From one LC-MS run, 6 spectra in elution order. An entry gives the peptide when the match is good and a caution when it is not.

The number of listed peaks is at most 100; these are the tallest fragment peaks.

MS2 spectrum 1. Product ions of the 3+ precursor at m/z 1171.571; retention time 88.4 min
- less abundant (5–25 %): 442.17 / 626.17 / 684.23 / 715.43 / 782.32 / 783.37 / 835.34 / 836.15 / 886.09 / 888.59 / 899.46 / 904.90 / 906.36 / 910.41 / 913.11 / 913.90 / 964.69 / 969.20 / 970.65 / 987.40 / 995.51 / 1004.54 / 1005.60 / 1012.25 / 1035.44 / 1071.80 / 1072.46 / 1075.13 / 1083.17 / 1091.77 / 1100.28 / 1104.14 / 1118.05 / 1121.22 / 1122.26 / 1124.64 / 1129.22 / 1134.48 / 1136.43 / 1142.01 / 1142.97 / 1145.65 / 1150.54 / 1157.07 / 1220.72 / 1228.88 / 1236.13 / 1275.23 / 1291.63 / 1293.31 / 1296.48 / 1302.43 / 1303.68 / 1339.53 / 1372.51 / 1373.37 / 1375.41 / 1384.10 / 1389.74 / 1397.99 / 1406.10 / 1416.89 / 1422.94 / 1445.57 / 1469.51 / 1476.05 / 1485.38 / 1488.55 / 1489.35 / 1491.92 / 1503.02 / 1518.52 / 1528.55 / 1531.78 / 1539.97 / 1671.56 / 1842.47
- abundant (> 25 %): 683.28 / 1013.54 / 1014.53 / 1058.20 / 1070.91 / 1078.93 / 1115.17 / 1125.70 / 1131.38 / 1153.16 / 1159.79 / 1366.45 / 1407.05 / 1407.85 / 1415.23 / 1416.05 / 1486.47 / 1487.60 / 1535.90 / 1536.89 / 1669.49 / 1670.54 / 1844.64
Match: C(cam)C(cam)LYAGIHLNGINPGTTPSQWNFQVGPSPGIR isolated at M+1
Chance of being right: 80%
Alternative assignments: C(cam)C(cam)LYAGIHLN(deam)GINPGTTPSQWNFQVGPSPGIR, 5%
Fragment matches, taking the likeliest candidate: y4 = 442.17; y6 = 626.17; y7 = 683.28; y7 isotope = 684.23; y8 = 782.32; y8 isotope = 783.37; y15++ = 835.34; y9 = 910.41; y18++ = 964.69; b18++ = 970.65; y19++ = 1013.54; y20++ = 1070.91; y31+++ or y21-H2O++ = 1118.05; y12-H2O = 1339.53; b12 = 1372.51; b12 isotope = 1373.37; b25-H2O++ = 1406.10; b25++ = 1415.23; y27++ = 1422.94; b13-NH3 = 1469.51; b13 = 1486.47; b13 isotope = 1487.60; b27++ = 1491.92; b28++ = 1535.90; y29++ = 1539.97; y15 or b31++ = 1669.49

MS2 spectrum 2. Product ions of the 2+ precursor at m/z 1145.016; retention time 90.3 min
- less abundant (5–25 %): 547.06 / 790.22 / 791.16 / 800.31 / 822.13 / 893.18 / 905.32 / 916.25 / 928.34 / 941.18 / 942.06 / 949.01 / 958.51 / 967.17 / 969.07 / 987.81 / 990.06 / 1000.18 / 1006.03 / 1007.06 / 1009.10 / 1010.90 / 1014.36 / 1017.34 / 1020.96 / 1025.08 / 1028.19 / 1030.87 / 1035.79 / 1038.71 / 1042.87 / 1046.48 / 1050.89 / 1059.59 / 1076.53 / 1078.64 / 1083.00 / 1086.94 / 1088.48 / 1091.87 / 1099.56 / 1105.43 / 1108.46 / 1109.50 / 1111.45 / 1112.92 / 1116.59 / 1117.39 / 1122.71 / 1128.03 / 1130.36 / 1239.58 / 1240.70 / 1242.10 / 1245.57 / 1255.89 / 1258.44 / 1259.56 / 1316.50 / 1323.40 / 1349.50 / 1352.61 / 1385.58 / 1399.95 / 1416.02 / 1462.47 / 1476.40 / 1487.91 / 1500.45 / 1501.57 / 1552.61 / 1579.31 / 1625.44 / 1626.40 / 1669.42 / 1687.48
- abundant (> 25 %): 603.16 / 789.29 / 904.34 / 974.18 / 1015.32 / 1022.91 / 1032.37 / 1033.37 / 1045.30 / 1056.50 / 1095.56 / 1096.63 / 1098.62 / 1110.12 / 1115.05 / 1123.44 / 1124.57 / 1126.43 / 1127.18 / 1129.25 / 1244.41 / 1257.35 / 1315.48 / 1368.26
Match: TQDFGDYFAVIQN(deam)GEGLEER
Chance of being right: 90%
Fragment matches: y5 = 603.16; y7 = 789.29; y7 isotope = 790.22; y8 = 904.34; y8 isotope = 905.32; b8 = 974.18; y9-H2O = 1014.36; y9-NH3 = 1015.32; a9 = 1017.34; b9-NH3 = 1028.19; y9 = 1032.37; y9 isotope = 1033.37; b9 = 1045.30; b9 isotope = 1046.48; y11 = 1244.41; y11 isotope = 1245.57; b11 = 1257.35; b11 isotope = 1258.44; y12 = 1315.48; y12 isotope = 1316.50; b12 = 1385.58; y13 = 1462.47; b13 = 1500.45; b13 isotope = 1501.57

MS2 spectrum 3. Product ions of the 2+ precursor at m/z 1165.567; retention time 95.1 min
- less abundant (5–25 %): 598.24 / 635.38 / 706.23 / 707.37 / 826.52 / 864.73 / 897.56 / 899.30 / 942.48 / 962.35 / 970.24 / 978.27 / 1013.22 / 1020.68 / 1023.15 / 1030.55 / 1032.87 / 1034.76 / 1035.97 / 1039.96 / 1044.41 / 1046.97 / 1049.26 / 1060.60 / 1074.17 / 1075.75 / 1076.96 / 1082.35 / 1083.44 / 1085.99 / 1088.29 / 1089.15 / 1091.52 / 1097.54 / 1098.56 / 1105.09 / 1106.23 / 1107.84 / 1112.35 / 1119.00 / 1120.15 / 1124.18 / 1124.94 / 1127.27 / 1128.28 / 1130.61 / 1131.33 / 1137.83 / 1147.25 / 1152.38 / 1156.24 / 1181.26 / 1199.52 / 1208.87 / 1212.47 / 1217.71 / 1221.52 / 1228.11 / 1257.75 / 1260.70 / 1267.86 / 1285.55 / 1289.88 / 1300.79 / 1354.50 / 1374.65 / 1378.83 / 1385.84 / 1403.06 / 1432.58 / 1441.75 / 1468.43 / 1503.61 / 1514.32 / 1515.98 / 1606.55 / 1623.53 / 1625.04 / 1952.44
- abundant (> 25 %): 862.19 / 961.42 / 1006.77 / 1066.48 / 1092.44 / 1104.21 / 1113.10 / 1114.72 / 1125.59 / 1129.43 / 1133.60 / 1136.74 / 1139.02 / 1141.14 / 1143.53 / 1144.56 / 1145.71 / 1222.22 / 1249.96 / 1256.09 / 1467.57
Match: YIEC(cam)FIAEQTLVGVATGAAC(cam)R isolated at M+1
Chance of being right: 45%
Fragment matches: y6 = 635.38; y7 = 706.23; y9 = 862.19; y10 = 961.42; y10 isotope = 962.35; y20++ = 1083.44; precursor-H2O++ = 1156.24; y13-H2O = 1285.55; y14 = 1432.58; b12 = 1467.57; b12 isotope = 1468.43; y15 = 1503.61; b14 = 1623.53

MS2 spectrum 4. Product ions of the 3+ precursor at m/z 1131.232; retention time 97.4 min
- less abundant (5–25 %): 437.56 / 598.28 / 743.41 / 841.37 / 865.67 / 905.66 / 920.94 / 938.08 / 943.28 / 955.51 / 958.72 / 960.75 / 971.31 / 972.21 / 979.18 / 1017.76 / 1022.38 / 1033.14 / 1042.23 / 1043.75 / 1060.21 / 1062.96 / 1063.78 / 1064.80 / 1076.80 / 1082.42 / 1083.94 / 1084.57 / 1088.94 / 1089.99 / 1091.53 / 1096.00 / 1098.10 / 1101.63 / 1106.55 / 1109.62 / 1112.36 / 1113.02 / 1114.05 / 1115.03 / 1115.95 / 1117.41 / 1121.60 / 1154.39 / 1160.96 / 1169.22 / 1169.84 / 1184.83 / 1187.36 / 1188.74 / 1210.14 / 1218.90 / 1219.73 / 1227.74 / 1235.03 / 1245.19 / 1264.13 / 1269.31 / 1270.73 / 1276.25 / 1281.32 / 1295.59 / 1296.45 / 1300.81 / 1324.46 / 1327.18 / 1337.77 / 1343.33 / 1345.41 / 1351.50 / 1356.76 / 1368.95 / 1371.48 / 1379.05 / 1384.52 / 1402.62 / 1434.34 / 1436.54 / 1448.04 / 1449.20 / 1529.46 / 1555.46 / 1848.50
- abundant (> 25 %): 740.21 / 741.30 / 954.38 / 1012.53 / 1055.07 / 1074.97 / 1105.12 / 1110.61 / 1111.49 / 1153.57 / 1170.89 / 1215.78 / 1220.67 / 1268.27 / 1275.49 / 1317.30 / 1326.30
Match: AQNPSGQGIVESVQC(cam)NPADATLVVITGPYTFR isolated at M+2
Chance of being right: 55%
Fragment matches: y6 or b8 = 740.21; y7 = 841.37; y8 = 954.38; y8 isotope = 955.51; b20++ = 1012.53; b21++ = 1062.96; b22-H2O++ = 1110.61; y20++ = 1111.49; b23++ = 1169.22; b25++ = 1275.49; b28++ = 1402.62; b15 = 1555.46

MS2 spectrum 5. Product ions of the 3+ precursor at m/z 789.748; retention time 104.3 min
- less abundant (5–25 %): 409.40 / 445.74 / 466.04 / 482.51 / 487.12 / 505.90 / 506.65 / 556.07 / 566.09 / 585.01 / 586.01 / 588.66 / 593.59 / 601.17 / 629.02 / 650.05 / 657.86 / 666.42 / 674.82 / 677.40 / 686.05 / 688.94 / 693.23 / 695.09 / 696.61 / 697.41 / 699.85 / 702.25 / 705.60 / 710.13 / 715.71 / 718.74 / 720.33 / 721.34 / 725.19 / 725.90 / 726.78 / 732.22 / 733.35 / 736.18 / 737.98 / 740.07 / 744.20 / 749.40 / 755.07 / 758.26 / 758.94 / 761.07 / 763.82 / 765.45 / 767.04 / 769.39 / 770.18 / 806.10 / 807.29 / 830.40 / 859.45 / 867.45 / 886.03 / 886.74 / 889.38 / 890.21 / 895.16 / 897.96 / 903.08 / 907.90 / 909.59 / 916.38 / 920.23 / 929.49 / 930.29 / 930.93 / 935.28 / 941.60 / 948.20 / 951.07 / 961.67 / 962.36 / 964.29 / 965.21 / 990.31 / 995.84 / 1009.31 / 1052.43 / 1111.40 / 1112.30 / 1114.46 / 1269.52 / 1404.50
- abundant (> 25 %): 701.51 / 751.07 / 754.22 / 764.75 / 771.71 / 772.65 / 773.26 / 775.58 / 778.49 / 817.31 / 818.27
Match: ELIAANNVIIFGFFPDQTTQK isolated at M+1
Chance of being right: 35%
Fragment matches: y10++ = 585.01; y6-H2O or b13++ = 702.25; y6 = 720.33; y13++ = 771.71; b14++ = 775.58; y7 = 817.31; y7 isotope = 818.27; y8 = 964.29; y8 isotope = 965.21; y9 = 1111.40; y9 isotope = 1112.30

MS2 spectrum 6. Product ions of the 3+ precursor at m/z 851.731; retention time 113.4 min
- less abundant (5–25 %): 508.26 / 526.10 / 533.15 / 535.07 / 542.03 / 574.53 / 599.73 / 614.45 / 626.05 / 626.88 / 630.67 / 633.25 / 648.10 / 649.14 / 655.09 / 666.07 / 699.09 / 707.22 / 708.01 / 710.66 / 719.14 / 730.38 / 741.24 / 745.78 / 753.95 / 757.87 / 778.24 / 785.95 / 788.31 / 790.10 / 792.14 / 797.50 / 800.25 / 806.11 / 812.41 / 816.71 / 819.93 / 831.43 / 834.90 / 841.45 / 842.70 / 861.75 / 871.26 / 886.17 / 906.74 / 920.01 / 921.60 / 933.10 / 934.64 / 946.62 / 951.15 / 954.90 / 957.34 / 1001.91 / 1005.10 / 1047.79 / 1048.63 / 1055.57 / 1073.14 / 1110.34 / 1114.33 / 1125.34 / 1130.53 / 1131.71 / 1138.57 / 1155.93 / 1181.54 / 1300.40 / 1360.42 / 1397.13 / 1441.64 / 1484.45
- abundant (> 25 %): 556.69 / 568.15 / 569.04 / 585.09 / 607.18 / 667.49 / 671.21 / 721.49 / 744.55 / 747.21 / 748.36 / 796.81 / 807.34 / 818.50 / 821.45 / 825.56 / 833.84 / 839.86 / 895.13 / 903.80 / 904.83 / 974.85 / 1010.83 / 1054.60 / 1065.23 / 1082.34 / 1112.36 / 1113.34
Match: (cam)-DAYQLVNGFQFTPDFFC(cam)ASLR
Chance of being right: 70%
Fragment matches: b4 = 535.07; y9++ = 556.69; y10++ = 607.18; b5 = 648.10; b5 isotope = 649.14; b11++ = 671.21; b12++ = 721.49; y12++ = 744.55; b6 = 747.21; y13++ = 818.50; y15++ = 903.80; b16++ = 974.85; b17++ = 1054.60; b9 = 1065.23; y9 = 1112.36; y9 isotope = 1113.34; y11 = 1360.42; b12 = 1441.64

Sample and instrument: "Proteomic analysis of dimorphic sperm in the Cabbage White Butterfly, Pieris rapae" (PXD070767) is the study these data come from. The sample material stems from Pieris rapae rapae. Sperm from ejaculatory duct separated by panning in PBS with protease inhibitor, pelleted; tryptic peptides on 50 cm PepMap C18, 240 min gradient, Orbitrap Fusion Lumos DDA positive mode, CID MS2; label-free quantification in Proteome Discoverer 2.4. Sample details: health: wild-caught adult male. Proteolysis was carried out with trypsin. MS/MS on Orbitrap Fusion Lumos, fragmentation by CID. Low-resolution MS/MS; allow 0.5 m/z on fragment masses.